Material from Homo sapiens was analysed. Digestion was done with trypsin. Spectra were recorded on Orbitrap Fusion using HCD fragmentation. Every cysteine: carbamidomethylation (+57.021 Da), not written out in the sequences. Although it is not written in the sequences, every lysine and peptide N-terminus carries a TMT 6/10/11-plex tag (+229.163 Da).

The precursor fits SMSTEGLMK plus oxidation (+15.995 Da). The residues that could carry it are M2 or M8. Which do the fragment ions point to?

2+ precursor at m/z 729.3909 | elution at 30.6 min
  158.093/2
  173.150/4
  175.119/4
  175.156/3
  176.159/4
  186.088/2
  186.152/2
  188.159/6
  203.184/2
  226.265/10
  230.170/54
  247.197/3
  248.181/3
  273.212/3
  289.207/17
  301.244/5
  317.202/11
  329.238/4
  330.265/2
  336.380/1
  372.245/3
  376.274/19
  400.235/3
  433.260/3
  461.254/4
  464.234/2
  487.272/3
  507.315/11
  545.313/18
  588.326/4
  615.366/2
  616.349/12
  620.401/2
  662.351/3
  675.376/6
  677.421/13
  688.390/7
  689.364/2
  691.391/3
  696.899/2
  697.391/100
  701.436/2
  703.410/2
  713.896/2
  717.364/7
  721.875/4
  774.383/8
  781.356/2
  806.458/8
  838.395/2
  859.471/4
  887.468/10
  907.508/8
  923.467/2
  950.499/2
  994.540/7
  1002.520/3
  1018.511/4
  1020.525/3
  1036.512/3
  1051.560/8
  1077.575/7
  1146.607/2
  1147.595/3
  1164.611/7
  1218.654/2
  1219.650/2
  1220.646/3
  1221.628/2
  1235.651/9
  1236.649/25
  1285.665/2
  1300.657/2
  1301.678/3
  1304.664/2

The residue carrying it is M2: SM[Oxidation]STEGLMK. Evidence: y2 at 507.315, y4 at 677.421 and y5 at 806.458. Fits M2. Does not fit M8.

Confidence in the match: very strong
Peak identities:
whole tag	230.170
a1	289.207
b1	317.202
y1	376.274
b2-64	400.235
b2	464.234
b3-64	487.272
y2	507.315
y3	620.401
y4	677.421
prec-64^2	697.391
b6-64	774.383
b5	781.356
y5	806.458
b7-64	887.468
y6	907.508
y7	994.540
y8-64	1077.575